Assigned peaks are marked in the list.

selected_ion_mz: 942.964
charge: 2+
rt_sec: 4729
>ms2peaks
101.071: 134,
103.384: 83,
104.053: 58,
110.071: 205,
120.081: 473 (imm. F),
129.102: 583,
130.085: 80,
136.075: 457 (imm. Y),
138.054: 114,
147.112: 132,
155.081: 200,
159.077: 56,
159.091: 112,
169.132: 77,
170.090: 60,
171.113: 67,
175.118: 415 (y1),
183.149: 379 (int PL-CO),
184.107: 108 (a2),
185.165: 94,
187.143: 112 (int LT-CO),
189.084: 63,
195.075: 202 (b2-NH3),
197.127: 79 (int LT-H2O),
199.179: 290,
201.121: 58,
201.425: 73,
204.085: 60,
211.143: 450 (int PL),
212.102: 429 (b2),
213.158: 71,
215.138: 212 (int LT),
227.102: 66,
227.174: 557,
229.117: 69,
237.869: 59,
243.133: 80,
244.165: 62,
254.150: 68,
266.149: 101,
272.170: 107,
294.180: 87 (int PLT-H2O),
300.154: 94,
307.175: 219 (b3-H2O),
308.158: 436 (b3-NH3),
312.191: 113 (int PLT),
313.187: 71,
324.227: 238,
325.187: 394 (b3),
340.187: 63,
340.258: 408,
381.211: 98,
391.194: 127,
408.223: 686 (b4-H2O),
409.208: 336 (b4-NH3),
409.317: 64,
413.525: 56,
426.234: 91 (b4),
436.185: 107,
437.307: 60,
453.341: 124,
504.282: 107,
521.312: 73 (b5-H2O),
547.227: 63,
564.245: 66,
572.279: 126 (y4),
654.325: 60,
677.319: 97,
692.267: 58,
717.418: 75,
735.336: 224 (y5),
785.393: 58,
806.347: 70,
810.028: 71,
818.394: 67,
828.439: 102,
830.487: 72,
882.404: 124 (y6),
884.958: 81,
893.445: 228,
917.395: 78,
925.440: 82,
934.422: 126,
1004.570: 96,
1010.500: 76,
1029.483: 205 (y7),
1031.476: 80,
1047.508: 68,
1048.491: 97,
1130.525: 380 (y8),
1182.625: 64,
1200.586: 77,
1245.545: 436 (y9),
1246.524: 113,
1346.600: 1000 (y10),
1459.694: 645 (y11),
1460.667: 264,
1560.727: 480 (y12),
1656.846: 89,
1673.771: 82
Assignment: NPLTITDTFFYSYFR (confidence 0.99)
Modifications: none
Chemical formula: C91H125N19O25
Monoisotopic mass: 1883.9094 Da
Intensity explained: 54%
Protein: Leucine-rich repeat-containing protein 43 (LRRC43, Q8N309)
Protein positions: 115-129
Measured neutral mass: 1883.913 Da
Order not fixed by the main ion series: N1-P2, S12-F14

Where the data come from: Sample species: Homo sapiens. Digested with trypsin. Which fragmentation method? HCD.